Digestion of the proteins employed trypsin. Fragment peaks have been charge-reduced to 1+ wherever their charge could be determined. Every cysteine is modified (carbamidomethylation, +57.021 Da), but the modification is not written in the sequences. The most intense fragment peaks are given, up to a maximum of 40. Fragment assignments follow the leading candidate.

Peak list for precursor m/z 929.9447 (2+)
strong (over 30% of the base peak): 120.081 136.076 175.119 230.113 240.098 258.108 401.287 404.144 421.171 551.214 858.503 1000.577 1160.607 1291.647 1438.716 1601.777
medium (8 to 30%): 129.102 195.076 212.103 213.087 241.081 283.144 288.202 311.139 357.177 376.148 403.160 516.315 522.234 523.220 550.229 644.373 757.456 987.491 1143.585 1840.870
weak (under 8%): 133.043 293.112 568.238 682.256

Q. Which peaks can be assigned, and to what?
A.
y1 175.119
y2 288.202
y3 401.287
y4 516.315
y5 644.373
y6 757.456
y7 858.503
y9 1000.577
y10 1160.607
y11 1291.647
y12 1438.716
y13 1601.777
b2 258.108
b3 421.171
b4 568.238
y10-NH3 1143.585
b2-H2O 240.098
b2-NH3 241.081
b3-H2O 403.160
b3-NH3 404.144
b4-H2O 550.229
b4-NH3 551.214
b5-NH3 682.256
a2 230.113
int(YF-CO) 283.144
int(EY) 293.112
int(YF) 311.139
int(LQD) 357.177
F immonium 120.081
C(cam) immonium 133.043
Y immonium 136.076

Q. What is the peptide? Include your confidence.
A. QEYFMCAATLQDIIR
Reliability: 99%
Could also be: n/a